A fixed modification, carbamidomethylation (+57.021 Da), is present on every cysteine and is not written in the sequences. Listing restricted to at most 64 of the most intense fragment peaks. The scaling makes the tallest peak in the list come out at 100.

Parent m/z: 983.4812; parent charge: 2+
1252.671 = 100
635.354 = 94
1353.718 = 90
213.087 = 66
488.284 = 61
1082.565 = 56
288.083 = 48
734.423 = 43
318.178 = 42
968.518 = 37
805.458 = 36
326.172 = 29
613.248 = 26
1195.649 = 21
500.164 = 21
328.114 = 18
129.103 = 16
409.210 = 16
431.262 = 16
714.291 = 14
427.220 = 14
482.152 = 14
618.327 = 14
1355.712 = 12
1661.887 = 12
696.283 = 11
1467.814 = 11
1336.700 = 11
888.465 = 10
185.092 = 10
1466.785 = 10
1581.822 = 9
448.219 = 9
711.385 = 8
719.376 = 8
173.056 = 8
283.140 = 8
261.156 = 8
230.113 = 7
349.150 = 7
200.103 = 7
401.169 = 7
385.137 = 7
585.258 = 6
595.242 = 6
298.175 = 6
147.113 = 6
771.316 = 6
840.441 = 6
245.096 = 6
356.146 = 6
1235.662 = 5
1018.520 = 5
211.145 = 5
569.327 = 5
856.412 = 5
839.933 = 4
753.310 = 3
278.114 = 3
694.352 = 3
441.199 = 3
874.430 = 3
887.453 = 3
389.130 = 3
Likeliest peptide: N(deam)GDPDLTGLNYAVFGLGNK
Posterior probability: 98%
Not ruled out: n/a
Modifications: deamidation on N1
Precursor mass error: -0.1 ppm
Matched intensity: 84%
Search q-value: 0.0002
From protein: NADPH--cytochrome P450 reductase (LOC113507001, A0A7E5WXT0)
Position in protein: 167-185
Observed mass: 1964.948 Da
Stretches of unproven order: N1-G2
Fragment annotation:
1252.671 = 100 y12
635.354 = 94 y6
1353.718 = 90 y13
213.087 = 66 int(DP)
488.284 = 61 y5
1082.565 = 56 y10
288.083 = 48 b3
734.423 = 43 y7
318.178 = 42 y3
968.518 = 37 y9
805.458 = 36 y8
326.172 = 29 int(PDL)
613.248 = 26 b6
1195.649 = 21 y11
500.164 = 21 b5
328.114 = 18 int(DPD)
129.103 = 16 y1-H2O
409.210 = 16 none
431.262 = 16 y4
714.291 = 14 b7
427.220 = 14 int(PDLT)
482.152 = 14 b5-H2O
618.327 = 14 y6-NH3
1355.712 = 12 none
1661.887 = 12 none
696.283 = 11 b7-H2O
1467.814 = 11 none
1336.700 = 11 y13-NH3
888.465 = 10 none
185.092 = 10 int(DP-CO)
1466.785 = 10 none
1581.822 = 9 y15
448.219 = 9 int(GLNY)
711.385 = 8 none
719.376 = 8 none
173.056 = 8 b2
283.140 = 8 none
261.156 = 8 y2
230.113 = 7 none
349.150 = 7 int(NYA)
200.103 = 7 none
401.169 = 7 none
385.137 = 7 b4
585.258 = 6 none
595.242 = 6 b6-H2O
298.175 = 6 none
147.113 = 6 y1
771.316 = 6 b8
840.441 = 6 none
245.096 = 6 none
356.146 = 6 none
1235.662 = 5 none
1018.520 = 5 none
211.145 = 5 none
569.327 = 5 none
856.412 = 5 none
839.933 = 4 none
753.310 = 3 b8-H2O
278.114 = 3 int(NY)
694.352 = 3 none
441.199 = 3 int(DPDL)
874.430 = 3 none
887.453 = 3 none
389.130 = 3 none

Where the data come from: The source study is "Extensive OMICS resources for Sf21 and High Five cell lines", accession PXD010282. The study covers Spodoptera frugiperda and Trichoplusia ni. The sample: strain: High Five; material: cells; extract: tryptic peptides, high pH reversed-phase prefractionated; method: MaxQuant Andromeda peak list, HCD FTMS. Cleavage enzyme: trypsin. Multiply charged fragments may be listed at their singly charged m/z, since the data were charge-deconvoluted.